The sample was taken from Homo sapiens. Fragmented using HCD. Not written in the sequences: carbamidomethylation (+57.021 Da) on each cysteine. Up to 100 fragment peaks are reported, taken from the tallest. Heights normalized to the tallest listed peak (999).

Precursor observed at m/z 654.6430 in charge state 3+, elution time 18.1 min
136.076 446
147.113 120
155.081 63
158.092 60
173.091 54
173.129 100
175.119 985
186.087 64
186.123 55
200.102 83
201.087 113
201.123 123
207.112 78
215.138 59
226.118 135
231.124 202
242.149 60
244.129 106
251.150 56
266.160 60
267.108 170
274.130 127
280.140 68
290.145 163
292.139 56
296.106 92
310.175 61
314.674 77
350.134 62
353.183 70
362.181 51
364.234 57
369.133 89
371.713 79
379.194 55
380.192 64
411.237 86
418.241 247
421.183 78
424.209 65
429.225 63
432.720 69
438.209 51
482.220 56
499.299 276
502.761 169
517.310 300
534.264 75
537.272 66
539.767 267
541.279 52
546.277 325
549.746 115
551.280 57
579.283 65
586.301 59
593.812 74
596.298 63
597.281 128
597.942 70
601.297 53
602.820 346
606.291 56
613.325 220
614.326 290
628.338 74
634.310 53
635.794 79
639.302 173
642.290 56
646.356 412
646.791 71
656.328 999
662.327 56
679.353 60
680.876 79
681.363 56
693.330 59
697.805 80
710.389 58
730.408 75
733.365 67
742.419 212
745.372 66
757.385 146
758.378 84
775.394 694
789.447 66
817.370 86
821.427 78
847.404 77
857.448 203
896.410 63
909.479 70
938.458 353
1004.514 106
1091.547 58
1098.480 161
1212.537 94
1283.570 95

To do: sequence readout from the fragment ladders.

For precursor m/z 654.6430 and charge 3+: neutral mass 1960.907 Da.

y ions, from the C-terminus, starting at water plus a proton (19.018):
y1 175.119: +156.101 = R
y2 290.145: +115.026 = D
y3 418.241: +128.096 = K
y4 517.310: +99.069 = V
y5 646.356: +129.046 = E
y6 775.394: +129.038 = E
y7 938.458: +163.064 = Y
y8 1098.480: +160.022 = C(+57.02)
y9 1212.537: +114.057 = N
y10 1283.570: +71.033 = A
What remains between the final y ion and the whole peptide (MH+)? 678.34 = residues left unassigned

b series, N-terminal residue first, counted from a proton (1.007):
b? 438.209: +437.202 = residues left unassigned
b? 679.353: +241.144 = a gap, perhaps L/I + Q

Combined: <437.202><241.144>ANCYEEVKDR. These steps give only the mass of each gap.

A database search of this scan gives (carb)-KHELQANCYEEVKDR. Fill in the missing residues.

(carb)-KHE accounts for the 437.202 gap (calc. 437.202).
LQ accounts for the 241.144 gap (calc. 241.143).
Peptide mass: 1960.906 Da (calculated).

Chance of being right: 0.99
Peak identities:
175.119 → y1 +R
290.145 → y2 +D
418.241 → y3 +K
517.310 → y4 +V
646.356 → y5 +E
775.394 → y6 +E
938.458 → y7 +Y
1098.480 → y8 +C
549.746 → y8^2+
1212.537 → y9 +N
1283.570 → y10 +A
642.290 → y10^2+
438.209 → b3 +(carb)-KHE
679.353 → b5 +LQ
432.720 → b7^2+ +AN
158.092 → y1-NH3
499.299 → y4-H2O
628.338 → y5-H2O
314.674 → y5-H2O^2+
757.385 → y6-H2O
379.194 → y6-H2O^2+
697.805 → y11-NH3^2+
292.139 → b2-NH3
421.183 → b3-NH3
534.264 → b4-NH3
662.327 → b5-NH3
733.365 → b6-NH3
847.404 → b7-NH3
424.209 → b7-NH3^2+
186.087 → internal AN
200.102 → internal QA
242.149 → internal LQ
244.129 → internal KD
267.108 → internal HE
362.181 → internal HEL-H2O
380.192 → internal HEL
136.076 → imm. Y